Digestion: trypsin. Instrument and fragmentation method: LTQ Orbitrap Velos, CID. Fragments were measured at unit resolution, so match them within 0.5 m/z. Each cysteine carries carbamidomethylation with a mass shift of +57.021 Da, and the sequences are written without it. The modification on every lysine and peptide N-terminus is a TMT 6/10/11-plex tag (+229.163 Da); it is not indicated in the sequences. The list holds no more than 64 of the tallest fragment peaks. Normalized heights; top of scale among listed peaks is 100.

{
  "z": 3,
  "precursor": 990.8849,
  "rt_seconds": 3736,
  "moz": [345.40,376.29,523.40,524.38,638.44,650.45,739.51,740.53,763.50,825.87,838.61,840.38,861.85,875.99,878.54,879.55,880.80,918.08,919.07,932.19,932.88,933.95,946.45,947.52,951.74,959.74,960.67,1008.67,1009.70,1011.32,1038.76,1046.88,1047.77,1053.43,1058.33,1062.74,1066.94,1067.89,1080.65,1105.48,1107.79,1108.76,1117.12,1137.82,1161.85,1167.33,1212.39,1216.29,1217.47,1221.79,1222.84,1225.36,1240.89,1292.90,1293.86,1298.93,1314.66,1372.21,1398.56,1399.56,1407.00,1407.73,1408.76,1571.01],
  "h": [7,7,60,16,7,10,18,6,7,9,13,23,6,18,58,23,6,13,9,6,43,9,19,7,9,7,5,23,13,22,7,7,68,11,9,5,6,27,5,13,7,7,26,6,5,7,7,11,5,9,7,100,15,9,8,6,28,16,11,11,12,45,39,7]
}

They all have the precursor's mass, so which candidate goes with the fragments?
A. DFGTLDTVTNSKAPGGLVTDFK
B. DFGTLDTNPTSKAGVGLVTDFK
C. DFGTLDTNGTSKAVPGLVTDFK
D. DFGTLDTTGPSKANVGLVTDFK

Answer: D
Ion matches (b and y): 16 for A, 17 for B, 16 for C and 23 for D.

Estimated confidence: 99%
Fragment assignments: 345.40 = b1 | 376.29 = y1 | 523.40 = y2 | 524.38 = y2 13C | 638.44 = y3 | 650.45 = b4 | 739.51 = y4 | 740.53 = y4 13C | 763.50 = b5 | 825.87 = y11++ | 838.61 = y5 | 840.38 = b12++ | 878.54 = b6 | 879.55 = b6 13C | 932.88 = b14++ | 946.45 = y14++ | 951.74 = y6 | 1008.67 = y7 | 1009.70 = y7 13C | 1058.33 = b17-H2O++ | 1062.74 = b8-H2O | 1080.65 = b8 | 1137.82 = b9 | 1167.33 = b19++ | 1221.79 = y9 | 1222.84 = y9 13C | 1292.90 = y10 | 1293.86 = y10 13C